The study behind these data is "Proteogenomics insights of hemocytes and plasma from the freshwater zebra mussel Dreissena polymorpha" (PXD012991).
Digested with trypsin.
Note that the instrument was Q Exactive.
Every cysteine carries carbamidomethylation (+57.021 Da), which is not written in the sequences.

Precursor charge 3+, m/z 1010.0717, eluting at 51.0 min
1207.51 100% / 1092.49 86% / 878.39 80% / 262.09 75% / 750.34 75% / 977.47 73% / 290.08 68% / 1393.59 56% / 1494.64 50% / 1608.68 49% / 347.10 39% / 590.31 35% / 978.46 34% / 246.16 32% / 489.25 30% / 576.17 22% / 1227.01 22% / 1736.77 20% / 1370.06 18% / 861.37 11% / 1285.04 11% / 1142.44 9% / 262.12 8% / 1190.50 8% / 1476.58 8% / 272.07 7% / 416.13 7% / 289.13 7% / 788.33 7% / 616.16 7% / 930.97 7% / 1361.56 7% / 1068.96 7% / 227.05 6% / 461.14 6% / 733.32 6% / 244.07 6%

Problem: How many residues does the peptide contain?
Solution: Residues: 27.

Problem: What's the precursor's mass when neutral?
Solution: From (m/z − 1.00728) × 3 we get 3027.193 Da.

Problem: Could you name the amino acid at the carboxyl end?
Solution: R, arginine.

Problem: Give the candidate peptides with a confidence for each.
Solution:
  CEGNDGGGGAQECKNTWDDVQCTGWAR (confidence 99%)

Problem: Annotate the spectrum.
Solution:
  246.16 y2
  489.25 y4
  590.31 y5
  750.34 y6
  878.39 y7
  977.47 y8
  1092.49 y9
  1207.51 y10
  1393.59 y11
  1494.64 y12
  1608.68 y13
  1736.77 y14
  1227.01 y22++
  1370.06 y25++
  290.08 b2
  347.10 b3
  461.14 b4
  576.17 b5
  733.32 y6-NH3
  861.37 y7-NH3
  1190.50 y10-NH3
  1068.96 y17-NH3++
  1361.56 y25-NH3++
  272.07 b2-H2O
  616.16 b6-NH3
  262.09 a2
  289.13 int CK

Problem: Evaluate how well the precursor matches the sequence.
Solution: The theoretical m/z is 1010.0716, which gives an error of +0.1 ppm.

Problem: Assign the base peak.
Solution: m/z 1207.51 is assigned as y10, that is, the last 10 residues (DDVQCTGWAR), charge 1+.

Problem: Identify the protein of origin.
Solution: Metalloendopeptidase (DPMN_132826, A0A9D4FVU7), residues 549 to 575 (not unique: other genes encoding it, 2).

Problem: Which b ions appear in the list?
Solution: b2, b3, b4 and b5.